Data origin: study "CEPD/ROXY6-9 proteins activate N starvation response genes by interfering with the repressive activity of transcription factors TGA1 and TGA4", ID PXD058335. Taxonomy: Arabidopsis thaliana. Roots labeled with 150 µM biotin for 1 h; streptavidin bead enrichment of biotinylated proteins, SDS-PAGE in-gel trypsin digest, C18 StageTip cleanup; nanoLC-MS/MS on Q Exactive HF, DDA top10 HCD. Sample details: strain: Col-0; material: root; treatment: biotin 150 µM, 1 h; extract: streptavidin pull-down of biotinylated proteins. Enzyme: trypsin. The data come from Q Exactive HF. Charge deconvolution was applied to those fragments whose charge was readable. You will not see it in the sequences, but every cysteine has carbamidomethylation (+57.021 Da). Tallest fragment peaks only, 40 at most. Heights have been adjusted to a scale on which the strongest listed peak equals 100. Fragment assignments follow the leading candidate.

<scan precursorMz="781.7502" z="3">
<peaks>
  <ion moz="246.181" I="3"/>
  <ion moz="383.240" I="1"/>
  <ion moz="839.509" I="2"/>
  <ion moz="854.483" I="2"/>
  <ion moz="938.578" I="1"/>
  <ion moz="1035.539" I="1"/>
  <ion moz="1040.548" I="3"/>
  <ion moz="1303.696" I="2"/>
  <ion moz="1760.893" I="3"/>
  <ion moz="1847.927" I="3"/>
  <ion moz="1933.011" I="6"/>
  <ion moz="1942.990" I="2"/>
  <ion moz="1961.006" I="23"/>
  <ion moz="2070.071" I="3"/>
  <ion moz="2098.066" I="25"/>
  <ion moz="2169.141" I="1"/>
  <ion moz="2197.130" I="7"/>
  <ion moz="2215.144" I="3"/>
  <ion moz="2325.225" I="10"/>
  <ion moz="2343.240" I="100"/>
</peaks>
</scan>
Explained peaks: [(246.181, "y2 +VK"), (383.240, "y3 +H"), (854.483, "y7"), (1040.548, "y9 +AD"), (839.509, "b8"), (938.578, "b9 +V"), (1303.696, "b12 +YSD"), (1760.893, "b16"), (1847.927, "b17 +S"), (1961.006, "b18 +L"), (2098.066, "b19 +H"), (2197.130, "b20 +V"), (2169.141, "y20-H2O"), (1942.990, "b18-H2O"), (1933.011, "a18"), (2070.071, "a19"), (2343.240, "p")]
Likeliest peptide: RLGIQTVAVYSDADRDSLHVK
Conf.: 90%
Molecular formula: C101H167N31O33
Calculated monoisotopic mass: 2342.2343 Da
Error: -2.3 ppm
Share of listed intensity explained: 93%
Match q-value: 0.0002
Observed mass: 2342.229 Da